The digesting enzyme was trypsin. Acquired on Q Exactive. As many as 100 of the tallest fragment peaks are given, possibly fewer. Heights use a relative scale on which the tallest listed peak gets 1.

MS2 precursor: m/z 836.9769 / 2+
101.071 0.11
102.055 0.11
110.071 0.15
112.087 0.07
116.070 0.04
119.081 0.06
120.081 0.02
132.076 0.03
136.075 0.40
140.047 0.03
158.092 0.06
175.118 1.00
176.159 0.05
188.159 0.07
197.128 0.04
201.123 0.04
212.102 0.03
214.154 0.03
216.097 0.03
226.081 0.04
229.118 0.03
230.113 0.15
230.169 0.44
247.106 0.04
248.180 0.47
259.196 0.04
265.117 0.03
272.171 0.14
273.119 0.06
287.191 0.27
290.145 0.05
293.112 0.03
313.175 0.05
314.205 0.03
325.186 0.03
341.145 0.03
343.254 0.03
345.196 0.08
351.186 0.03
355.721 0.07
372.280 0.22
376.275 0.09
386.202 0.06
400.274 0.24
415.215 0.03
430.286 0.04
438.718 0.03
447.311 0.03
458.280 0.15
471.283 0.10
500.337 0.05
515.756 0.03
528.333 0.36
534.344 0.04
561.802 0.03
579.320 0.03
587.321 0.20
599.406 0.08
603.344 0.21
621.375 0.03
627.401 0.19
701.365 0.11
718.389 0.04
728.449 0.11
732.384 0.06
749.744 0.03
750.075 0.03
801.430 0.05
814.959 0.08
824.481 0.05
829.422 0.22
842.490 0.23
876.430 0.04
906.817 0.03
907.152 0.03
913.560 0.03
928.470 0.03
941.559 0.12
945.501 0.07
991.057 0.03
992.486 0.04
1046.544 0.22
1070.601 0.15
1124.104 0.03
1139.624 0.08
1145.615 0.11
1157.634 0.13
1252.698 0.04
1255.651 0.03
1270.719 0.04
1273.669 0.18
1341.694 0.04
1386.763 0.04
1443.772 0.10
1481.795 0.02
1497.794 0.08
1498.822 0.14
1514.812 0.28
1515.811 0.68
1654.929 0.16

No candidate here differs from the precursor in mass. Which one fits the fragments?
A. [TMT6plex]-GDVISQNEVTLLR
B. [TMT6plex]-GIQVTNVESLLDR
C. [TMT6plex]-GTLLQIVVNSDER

Answer B: [TMT6plex]-GIQVTNVESLLDR. Matching the b and y ions to the spectrum gives 4 for A, 20 for B and 4 for C.

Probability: 99%
Fragment ions: 101.071 immonium Q, 102.055 immonium E, 112.087 immonium R-NH3, 158.092 y1-NH3, 175.118 y1, 201.123 internal-VT, 216.097 internal-TN, 229.118 internal-VE, 230.169 tag ion, 259.196 a1, 273.119 y2-NH3, 287.191 b1, 290.145 y2, 314.205 internal-SLL, 372.280 a2, 386.202 y3-NH3, 400.274 b2, 500.337 a3, 528.333 b3, 599.406 a4, 603.344 y5, 627.401 b4, 728.449 b5, 732.384 y6, 824.481 b6-H2O, 842.490 b6, 913.560 a7, 928.470 y8-NH3, 941.559 b7, 945.501 y8, 1046.544 y9, 1070.601 b8, 1139.624 b9-H2O, 1145.615 y10, 1157.634 b9, 1252.698 b10-H2O, 1255.651 y11-H2O, 1270.719 b10, 1273.669 y11, 1386.763 y12, 1481.795 b12-NH3, 1498.822 b12